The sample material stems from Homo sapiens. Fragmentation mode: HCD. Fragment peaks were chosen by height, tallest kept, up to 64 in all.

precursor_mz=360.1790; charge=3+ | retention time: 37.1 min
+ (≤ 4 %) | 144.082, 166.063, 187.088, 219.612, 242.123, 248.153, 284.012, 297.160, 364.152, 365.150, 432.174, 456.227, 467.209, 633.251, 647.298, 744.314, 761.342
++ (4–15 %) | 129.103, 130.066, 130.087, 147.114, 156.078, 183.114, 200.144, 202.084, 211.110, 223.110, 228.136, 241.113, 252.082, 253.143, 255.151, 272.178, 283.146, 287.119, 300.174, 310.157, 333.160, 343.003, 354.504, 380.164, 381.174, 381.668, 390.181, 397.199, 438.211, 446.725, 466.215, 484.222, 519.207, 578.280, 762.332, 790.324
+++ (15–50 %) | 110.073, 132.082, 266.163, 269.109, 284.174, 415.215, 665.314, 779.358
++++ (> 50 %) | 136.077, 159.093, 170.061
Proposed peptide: WLNSYMHK - 0.99
Formula: C50H71N13O12S
Intensity explained: 59%
Peaks accounted for: H immonium 110.073 | y1-H2O 129.103 | y1-NH3 130.087 | Y immonium 136.077 | y1 147.114 | W immonium 159.093 | internal-NS 202.084 | internal-LN 228.136 | internal-MH-CO 241.113 | y2-H2O 266.163 | internal-MH 269.109 | a2 272.178 | y2 284.174 | b2 300.174 | y5(2+) 333.160 | precursor-NH3(3+) 354.504 | internal-NSY 365.150 | y6-H2O(2+) 381.174 | y6-NH3(2+) 381.668 | y6(2+) 390.181 | y3 415.215 | internal-YMH 432.174 | y7-NH3(2+) 438.211 | y7(2+) 446.725 | b4-NH3 484.222 | internal-SYMH 519.207 | y4 578.280 | y5-H2O 647.298 | y5 665.314 | y6-H2O 761.342 | y6-NH3 762.332 | y6 779.358